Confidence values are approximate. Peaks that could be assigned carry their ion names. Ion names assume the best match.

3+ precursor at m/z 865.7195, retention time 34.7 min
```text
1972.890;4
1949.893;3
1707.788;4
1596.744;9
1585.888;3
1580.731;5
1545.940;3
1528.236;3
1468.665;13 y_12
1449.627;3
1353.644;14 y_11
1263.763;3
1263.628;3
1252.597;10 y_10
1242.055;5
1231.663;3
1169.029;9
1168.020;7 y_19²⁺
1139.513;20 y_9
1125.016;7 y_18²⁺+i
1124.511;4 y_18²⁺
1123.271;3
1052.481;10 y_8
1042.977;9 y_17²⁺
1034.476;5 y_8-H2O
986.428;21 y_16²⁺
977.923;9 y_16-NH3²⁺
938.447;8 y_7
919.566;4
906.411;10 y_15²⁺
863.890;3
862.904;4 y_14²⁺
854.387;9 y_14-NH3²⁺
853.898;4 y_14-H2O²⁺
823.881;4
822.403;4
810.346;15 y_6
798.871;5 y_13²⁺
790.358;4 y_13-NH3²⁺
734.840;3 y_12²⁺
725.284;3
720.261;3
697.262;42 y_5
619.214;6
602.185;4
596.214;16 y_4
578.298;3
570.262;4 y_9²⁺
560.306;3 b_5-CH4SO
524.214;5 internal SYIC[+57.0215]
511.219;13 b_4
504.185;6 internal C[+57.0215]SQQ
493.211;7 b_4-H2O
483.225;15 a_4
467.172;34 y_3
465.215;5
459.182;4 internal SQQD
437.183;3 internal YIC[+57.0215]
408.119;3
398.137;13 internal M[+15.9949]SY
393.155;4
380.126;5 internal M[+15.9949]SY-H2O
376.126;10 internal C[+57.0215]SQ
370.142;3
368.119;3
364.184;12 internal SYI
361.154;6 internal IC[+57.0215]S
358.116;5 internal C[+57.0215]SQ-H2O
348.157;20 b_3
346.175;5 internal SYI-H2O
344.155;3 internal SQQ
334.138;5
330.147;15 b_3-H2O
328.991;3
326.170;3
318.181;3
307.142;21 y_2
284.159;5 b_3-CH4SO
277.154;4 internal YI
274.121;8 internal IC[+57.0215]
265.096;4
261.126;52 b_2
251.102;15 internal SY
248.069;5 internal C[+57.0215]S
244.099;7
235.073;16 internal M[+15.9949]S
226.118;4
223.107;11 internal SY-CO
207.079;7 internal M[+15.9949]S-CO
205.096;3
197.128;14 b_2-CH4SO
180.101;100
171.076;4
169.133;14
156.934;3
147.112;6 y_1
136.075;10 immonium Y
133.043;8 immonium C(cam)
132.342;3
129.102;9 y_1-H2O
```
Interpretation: IM[+15.9949]SYIC[+57.0215]SQQDTLSNKITEC[+57.0215]C[+57.0215]K
How sure: confident
Chemical formula: C105H175N29O39S4
Monoisotopic mass: 2594.1485 Da
Matched intensity: 70%
Source protein: Alpha-fetoprotein (AFP, P02771)
Residues: 284-304
Organism: Homo sapiens
Observed mass: 2594.137 Da

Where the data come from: organism=Homo sapiens. The sample: clinical group: histologically normal; time: fetal; material: heart; extract: basic reversed-phase peptide fractionation; method: basic reversed-phase fractionation, LTQ Orbitrap Elite; fraction: 26. Proteins were cut into peptides with trypsin. The experiment used HCD for fragmentation.